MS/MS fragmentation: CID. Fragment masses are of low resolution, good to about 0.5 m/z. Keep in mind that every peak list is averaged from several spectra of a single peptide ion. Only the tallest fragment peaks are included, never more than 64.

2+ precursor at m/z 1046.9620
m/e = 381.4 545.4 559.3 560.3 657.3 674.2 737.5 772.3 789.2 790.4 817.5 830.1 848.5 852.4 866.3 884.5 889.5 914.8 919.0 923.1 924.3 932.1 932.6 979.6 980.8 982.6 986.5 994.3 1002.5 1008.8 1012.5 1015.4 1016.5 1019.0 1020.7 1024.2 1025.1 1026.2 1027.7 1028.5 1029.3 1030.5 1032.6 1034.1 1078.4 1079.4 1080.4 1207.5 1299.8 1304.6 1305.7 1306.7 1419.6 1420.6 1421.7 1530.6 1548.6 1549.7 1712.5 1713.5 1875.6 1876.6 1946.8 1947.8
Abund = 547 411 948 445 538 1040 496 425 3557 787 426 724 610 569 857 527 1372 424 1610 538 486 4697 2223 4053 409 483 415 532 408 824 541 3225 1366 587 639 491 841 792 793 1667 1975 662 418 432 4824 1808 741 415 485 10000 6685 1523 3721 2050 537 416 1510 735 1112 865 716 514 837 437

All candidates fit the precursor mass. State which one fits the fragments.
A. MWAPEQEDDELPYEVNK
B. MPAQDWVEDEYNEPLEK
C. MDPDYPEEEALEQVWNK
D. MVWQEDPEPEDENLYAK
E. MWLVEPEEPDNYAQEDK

Candidate D: MVWQEDPEPEDENLYAK. Matched b and y ion counts: 2 for A, 2 for B, 6 for C, 16 for D and 3 for E.

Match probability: 0.99
Annotated peaks:
| m/z | ion |
|---|---|
| 1304.6 | y11 |
| 1305.7 | y11+i |
| 1078.4 | y9 |
| 932.1 | y15^2 |
| 1419.6 | y12 |
| 789.2 | b6 |
| 1015.4 | b8 |
| 1420.6 | y12+i |
| 1079.4 | y9+i |
| 1548.6 | y13 |
| 1016.5 | b8+i |
| 1712.5 | b14 |
| 674.2 | b5 |
| 1713.5 | b14+i |
| 1946.8 | b16 |
| 1549.7 | y13+i |
| 1875.6 | b15 |
| 852.4 | y7 |
| 657.3 | b5-NH3 |
| 1876.6 | b15+i |
| 737.5 | y6 |
| 1947.8 | b16+i |
| 772.3 | b6-NH3 |
| 1530.6 | y13-H2O |
| 1207.5 | y10 |